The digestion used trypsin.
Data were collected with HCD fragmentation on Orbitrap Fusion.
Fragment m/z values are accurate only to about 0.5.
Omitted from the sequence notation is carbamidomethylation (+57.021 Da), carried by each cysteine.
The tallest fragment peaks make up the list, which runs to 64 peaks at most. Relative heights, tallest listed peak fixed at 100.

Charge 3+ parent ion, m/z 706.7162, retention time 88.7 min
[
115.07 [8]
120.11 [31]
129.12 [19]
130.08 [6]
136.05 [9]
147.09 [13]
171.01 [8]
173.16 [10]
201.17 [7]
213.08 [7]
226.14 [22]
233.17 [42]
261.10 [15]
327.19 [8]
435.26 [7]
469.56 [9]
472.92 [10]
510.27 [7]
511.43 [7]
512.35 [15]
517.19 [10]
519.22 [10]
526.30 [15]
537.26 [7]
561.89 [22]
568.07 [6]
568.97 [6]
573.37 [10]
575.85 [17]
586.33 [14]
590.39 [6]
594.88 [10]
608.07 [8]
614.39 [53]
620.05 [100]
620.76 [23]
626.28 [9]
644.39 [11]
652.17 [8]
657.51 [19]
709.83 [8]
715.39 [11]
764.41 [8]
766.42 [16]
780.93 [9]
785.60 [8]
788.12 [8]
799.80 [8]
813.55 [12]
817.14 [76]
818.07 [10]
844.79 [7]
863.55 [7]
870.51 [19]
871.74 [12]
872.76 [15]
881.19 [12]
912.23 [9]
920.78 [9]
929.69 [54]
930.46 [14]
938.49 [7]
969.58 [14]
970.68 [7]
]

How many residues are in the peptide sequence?
19 residues long.

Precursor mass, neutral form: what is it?
It is 2117.127 Da, since (m/z − 1.00728) × 3 gives that value.

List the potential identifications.
1) FLPQTLTEDETKAAIEAIK, high, 99%

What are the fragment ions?
147.09	y1
573.37	y5
644.39	y6
715.39	y7
472.92	y9^2+
537.26	y10^2+
594.88	y11^2+
709.83	y13^2+
766.42	y14^2+
817.14	y15^2+
881.19	y16^2+
929.69	y17^2+
620.05	y17^3+
261.10	b2
129.12	y1-18
626.28	y6-18
764.41	b14-18^2+
233.17	a2
120.11	imm. F

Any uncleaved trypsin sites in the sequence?
The peptide has 1, after K12.

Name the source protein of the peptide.
GatB/YqeY domain-containing protein (N4G62_05340, A0ABU5LND3, Sphingomonas sanguinis), residues 92 to 110; it is shared, with other genes numbering 3.

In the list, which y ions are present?
y1, y5, y6, y7, y9, y10, y11, y13, y14, y15, y16 and y17.

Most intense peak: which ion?
m/z 620.05 corresponds to y17^3+, i.e. the last 17 residues (PQTLTEDETKAAIEAIK), charge 3+.